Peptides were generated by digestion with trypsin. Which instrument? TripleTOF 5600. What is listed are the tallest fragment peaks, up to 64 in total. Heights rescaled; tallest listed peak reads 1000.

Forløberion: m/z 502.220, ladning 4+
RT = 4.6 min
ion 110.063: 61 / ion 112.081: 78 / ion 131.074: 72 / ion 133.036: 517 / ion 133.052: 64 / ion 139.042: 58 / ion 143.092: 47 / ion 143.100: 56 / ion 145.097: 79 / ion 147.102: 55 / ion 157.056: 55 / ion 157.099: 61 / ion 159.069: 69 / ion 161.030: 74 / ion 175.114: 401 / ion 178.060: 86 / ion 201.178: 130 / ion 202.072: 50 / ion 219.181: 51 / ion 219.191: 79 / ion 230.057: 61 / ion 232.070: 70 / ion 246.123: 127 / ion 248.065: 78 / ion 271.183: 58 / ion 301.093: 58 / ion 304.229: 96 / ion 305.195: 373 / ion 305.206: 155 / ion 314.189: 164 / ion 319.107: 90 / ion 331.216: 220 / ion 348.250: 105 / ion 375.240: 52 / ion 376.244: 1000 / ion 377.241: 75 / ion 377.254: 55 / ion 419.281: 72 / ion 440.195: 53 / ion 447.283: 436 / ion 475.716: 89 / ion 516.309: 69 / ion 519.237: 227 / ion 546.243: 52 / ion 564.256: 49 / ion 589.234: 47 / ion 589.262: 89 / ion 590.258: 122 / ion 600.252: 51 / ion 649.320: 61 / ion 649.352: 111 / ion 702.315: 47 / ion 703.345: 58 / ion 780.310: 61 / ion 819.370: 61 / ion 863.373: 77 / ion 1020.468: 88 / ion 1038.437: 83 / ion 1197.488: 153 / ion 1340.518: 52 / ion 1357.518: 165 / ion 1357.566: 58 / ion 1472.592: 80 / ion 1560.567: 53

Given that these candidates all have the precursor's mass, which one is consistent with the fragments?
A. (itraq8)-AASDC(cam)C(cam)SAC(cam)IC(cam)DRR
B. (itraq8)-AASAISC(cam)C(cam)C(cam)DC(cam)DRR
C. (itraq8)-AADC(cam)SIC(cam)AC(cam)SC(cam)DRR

Option A, (itraq8)-AASDC(cam)C(cam)SAC(cam)IC(cam)DRR.

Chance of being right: 99%
Peak assignments:
| m/z | ion |
|---|---|
| 301.093 | int(C(cam)SA-H2O) |
| 314.189 | y2-NH3 |
| 319.107 | int(C(cam)SA) |
| 331.216 | y2 |
| 348.250 | a1 |
| 376.244 | b1 |
| 440.195 | y6++ |
| 447.283 | b2 |
| 475.716 | y7++ |
| 516.309 | b3-H2O |
| 519.237 | y8++ |
| 589.262 | y4-NH3 |
| 649.352 | b4 |
| 1038.437 | b7-H2O |
| 1197.488 | y9 |
| 1340.518 | y10-NH3 |
| 1357.518 | y10 |